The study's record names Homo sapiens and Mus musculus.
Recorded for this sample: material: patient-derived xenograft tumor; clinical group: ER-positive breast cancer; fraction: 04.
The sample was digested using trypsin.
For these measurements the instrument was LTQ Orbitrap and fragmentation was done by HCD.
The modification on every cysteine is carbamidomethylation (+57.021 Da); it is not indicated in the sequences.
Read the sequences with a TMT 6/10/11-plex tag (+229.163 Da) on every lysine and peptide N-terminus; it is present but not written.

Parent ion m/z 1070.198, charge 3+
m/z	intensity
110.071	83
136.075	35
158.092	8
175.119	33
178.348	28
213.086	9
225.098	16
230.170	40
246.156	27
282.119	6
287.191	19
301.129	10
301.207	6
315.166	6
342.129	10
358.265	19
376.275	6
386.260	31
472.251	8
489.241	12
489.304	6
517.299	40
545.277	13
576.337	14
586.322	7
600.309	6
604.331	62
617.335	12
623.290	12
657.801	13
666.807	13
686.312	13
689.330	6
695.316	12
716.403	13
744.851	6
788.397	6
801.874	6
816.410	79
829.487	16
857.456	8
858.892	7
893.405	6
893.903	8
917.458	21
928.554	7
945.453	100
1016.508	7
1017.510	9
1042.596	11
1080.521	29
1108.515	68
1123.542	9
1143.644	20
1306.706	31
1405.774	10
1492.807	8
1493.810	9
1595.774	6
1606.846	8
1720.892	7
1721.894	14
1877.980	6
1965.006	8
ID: GVMSPDEYHSGVNNSVYTNVLVQNSLR
Conf.: almost certain, 99%
PTMs: only the fixed ones
Molecular formula: C135[13C]4H219N38[15N]O46S
Monoisotopic mass: 3207.5822 Da
Bond coverage: 22 of 26
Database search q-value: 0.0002
Protein match: Protein-glucosylgalactosylhydroxylysine glucosidase (PGGHG, Q32M88)
Measured neutral mass: 3207.572 Da
Assignments: 945.45 (b_7), 110.07 (imm(H)), 816.41 (b_6), 1108.52 (b_8), 604.33 (b_4), 230.17 (intact tag), 517.30 (b_3), 136.08 (imm(Y)), 175.12 (y_1), 386.26 (b_2), 1306.71 (y_11), 1080.52 (a_8), 917.46 (a_7), 1143.64 (y_10), 358.27 (a_2), 287.19 (b_1), 829.49 (y_7), 225.10 (int. HS), 1721.89 (y_15+i), 576.34 (a_4), 686.31 (b_11-18^2), 666.81 (b_10^2), 657.80 (b_10-18^2), 716.40 (y_6), 695.32 (b_11^2), 617.34 (y_5), 623.29 (b_9^2), 1042.60 (y_9), 342.13 (int. PDE), 301.13 (int. YH), 1405.77 (y_12), 1493.81 (y_13+i), 213.09 (int. PD), 158.09 (y_1-17), 1492.81 (y_13), 1606.85 (y_14), 893.90 (b_15-17^2), 472.25 (y_4-17), 928.55 (y_8), 1720.89 (y_15), 586.32 (b_4-18), 858.89 (b_14^2), 801.87 (b_13^2), 744.85 (b_12^2), 893.41 (b_15-18^2), 600.31 (y_5-17), 282.12 (int. HSG), 489.30 (a_3), 315.17 (int. TNV)